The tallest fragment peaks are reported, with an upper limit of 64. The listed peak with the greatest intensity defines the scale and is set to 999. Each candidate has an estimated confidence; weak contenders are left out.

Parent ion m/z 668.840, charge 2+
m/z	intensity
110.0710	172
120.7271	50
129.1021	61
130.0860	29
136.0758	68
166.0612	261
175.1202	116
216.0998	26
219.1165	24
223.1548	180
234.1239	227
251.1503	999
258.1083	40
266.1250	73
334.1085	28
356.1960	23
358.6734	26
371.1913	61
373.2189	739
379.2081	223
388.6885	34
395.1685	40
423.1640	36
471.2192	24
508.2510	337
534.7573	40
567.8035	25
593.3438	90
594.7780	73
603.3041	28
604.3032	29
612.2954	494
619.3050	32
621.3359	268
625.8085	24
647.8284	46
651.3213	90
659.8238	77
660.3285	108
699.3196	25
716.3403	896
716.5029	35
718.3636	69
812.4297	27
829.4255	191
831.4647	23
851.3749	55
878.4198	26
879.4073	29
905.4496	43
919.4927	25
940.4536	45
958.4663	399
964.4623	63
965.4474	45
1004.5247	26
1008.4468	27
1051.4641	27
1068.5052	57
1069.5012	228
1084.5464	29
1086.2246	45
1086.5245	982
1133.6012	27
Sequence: LHQEIPMDPTR, 99%
PTMs: none | Calculated monoisotopic mass: 1335.6605 Da | Share of listed intensity explained: 79% | Cleavages seen: 7 of 10 | Taxon: Mus musculus
Peak assignments: 110.0710 is immonium H; 175.1202 is y1; 223.1548 is a2; 251.1503 is b2; 258.1083 is internal QE; 266.1250 is internal HQ; 356.1960 is y3-NH3; 358.6734 is y6²⁺; 371.1913 is internal QEI; 373.2189 is y3; 379.2081 is b3; 395.1685 is internal HQE; 471.2192 is y4-NH3; 508.2510 is b4; 534.7573 is y9-H2O²⁺; 593.3438 is a5; 604.3032 is b5-NH3; 612.2954 is y10²⁺; 621.3359 is b5; 660.3285 is p-NH3²⁺; 699.3196 is y6-NH3; 716.3403 is y6; 829.4255 is y7; 940.4536 is y8-H2O; 958.4663 is y8; 964.4623 is b8; 1068.5052 is y9-H2O; 1069.5012 is y9-NH3; 1086.5245 is y9

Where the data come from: The sample originates from Mus musculus. Sample conditions: material: primary myoblasts; genotype: floxed control (Tnf flox); time: 2 days differentiation; extract: cytoplasmic protein fraction. Proteins were subjected to digestion with trypsin. The mass spectrometer used was Orbitrap Exploris 480, with HCD as the fragmentation method.